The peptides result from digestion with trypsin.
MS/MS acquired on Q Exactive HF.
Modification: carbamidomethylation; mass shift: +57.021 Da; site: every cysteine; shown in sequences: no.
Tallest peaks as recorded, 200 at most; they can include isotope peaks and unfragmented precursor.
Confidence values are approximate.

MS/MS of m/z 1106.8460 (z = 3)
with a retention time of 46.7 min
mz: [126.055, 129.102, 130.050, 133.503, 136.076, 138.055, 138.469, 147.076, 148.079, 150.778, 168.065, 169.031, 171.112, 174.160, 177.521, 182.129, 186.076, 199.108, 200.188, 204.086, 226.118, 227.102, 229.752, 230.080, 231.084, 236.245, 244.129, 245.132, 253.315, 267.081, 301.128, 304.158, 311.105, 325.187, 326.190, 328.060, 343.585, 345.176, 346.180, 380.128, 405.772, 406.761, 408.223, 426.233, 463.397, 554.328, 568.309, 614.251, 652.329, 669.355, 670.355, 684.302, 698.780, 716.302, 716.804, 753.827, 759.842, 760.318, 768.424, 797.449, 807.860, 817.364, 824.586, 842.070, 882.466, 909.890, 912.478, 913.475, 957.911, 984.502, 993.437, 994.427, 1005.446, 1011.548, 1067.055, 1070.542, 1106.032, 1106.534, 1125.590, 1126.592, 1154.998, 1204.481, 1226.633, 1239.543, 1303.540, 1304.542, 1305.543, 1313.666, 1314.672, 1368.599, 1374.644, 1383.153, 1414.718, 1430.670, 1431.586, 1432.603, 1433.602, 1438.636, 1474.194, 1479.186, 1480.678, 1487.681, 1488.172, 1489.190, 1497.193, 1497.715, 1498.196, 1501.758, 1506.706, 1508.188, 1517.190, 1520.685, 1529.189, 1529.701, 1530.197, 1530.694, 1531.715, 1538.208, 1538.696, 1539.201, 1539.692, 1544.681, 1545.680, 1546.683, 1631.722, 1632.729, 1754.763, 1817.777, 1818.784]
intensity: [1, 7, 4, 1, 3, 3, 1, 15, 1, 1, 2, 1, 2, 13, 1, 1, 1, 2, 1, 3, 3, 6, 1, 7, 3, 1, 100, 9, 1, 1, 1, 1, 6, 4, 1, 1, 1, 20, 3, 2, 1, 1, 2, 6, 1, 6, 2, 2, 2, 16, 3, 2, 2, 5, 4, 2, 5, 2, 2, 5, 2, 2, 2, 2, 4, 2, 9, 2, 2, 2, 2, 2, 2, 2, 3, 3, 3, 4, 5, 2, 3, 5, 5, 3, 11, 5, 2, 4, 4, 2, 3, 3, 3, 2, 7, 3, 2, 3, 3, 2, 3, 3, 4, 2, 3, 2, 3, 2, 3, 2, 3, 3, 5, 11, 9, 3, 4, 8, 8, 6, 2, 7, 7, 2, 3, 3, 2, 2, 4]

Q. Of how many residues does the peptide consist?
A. The peptide is 30 residues long.

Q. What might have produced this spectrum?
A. YM[Oxidation]SYSGAQHYVQISGESTSTNVDKPQVTPQ
ID confidence: 99%

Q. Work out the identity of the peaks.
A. {"244.129": "y2", "345.176": "y3", "669.355": "y6", "147.076": "y1", "1529.701": "b28-NH3++", "1303.540": "b11", "245.132": "y2 isotope", "1530.197": "b28-NH3++ isotope", "912.478": "y8", "1538.208": "b28++", "1545.680": "b13 isotope", "1544.681": "b13", "1431.586": "b12", "311.105": "b2", "426.233": "y4-H2O", "227.102": "y2-NH3", "1304.542": "b11 isotope", "1529.189": "b28-H2O++", "1125.590": "y10", "1204.481": "b10", "797.449": "y7", "716.302": "b12++", "1226.633": "y11", "1488.172": "b27++ isotope", "716.804": "b12++ isotope", "130.050": "y1-NH3", "1313.666": "y12", "1818.784": "b16 isotope", "1314.672": "y12 isotope", "325.187": "internal PQV", "226.118": "y2-H2O", "136.076": "Imm-Y", "670.355": "y6 isotope", "1487.681": "b27++", "1631.722": "b14", "1632.729": "b14 isotope", "1239.543": "b11-CH4SO", "1530.694": "b28-NH3++ 2nd isotope", "1414.718": "y13", "1480.678": "b13-CH4SO", "346.180": "y3 isotope", "1817.777": "b16", "1011.548": "y9", "1126.592": "y10 isotope", "1501.758": "y14", "652.329": "y6-NH3", "1546.683": "b13 2nd isotope", "380.128": "b3-H2O", "913.475": "y8 isotope", "1305.543": "b11 2nd isotope", "994.427": "b18-H2O++", "199.108": "internal TP", "171.112": "internal TP-CO", "326.190": "internal PQV isotope", "301.128": "internal HY", "148.079": "y1 isotope"}

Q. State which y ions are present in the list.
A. y1, y2, y3, y6, y7, y8, y9, y10, y11, y12, y13 and y14.

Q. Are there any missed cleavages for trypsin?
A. No missed cleavages.

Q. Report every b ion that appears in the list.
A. b2, b10, b11, b12, b13, b14, b16, b27 and b28.